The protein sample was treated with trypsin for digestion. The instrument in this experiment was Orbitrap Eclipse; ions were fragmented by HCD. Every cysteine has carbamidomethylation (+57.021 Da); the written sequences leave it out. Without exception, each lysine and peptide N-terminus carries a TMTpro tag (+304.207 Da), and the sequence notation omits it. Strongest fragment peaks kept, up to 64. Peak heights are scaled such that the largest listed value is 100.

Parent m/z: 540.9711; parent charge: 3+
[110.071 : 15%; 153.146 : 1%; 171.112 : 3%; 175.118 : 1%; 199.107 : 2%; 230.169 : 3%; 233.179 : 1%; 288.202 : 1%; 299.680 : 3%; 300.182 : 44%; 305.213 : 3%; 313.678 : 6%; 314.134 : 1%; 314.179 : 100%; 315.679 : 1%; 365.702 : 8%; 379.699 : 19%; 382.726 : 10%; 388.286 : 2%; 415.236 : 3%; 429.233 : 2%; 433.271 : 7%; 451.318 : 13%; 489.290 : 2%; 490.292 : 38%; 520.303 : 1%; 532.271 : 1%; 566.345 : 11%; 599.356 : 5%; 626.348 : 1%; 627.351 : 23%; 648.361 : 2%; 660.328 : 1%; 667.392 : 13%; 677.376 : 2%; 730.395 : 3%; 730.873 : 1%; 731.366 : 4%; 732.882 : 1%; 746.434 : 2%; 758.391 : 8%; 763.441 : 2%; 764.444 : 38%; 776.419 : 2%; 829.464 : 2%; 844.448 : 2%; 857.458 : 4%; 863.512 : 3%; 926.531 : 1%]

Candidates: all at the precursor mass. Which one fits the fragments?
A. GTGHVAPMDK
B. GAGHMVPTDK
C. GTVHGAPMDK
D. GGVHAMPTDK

It's B: GAGHMVPTDK. Ion matches (b and y): 3 for A, 14 for B, 2 for C and 7 for D.

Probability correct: 0.99
Assigned peaks:
mz,ion
110.071,imm(H)
171.112,int(PT-CO)
199.107,int(PT)
305.213,intact tag
314.134,int(PTD)
314.179,b4^2+
379.699,b5^2+
382.726,y4^2+
429.233,b6^2+
433.271,b2
451.318,y1
490.292,b3
566.345,y2
599.356,a4
627.351,b4
667.392,y3
730.395,a5
746.434,y4-H2O
758.391,b5
764.444,y4
829.464,a6
857.458,b6
863.512,y5